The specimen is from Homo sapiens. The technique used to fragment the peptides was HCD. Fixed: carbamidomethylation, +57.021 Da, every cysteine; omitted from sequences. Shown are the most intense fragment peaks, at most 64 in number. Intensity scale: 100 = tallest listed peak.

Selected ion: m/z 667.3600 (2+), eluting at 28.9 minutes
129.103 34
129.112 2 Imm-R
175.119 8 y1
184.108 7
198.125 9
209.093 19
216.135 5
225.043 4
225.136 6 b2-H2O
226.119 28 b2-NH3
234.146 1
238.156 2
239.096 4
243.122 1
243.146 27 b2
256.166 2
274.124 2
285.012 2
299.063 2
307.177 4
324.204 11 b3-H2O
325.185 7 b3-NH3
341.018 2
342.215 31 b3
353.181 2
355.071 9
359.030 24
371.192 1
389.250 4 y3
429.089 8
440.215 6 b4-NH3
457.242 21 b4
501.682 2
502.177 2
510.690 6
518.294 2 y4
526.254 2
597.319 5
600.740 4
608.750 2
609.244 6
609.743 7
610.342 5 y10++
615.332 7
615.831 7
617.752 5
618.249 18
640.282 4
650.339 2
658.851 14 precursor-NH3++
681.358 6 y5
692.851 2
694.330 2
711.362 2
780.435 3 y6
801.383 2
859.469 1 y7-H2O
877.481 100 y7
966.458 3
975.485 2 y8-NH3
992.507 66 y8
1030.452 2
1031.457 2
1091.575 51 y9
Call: NKVDPVYETLR
Estimated confidence: 0.99
Alternative assignments: -
Formula: C59H96N16O19; Intensity explained: 63%; Taxon: Homo sapiens; Measured neutral mass: 1332.705 Da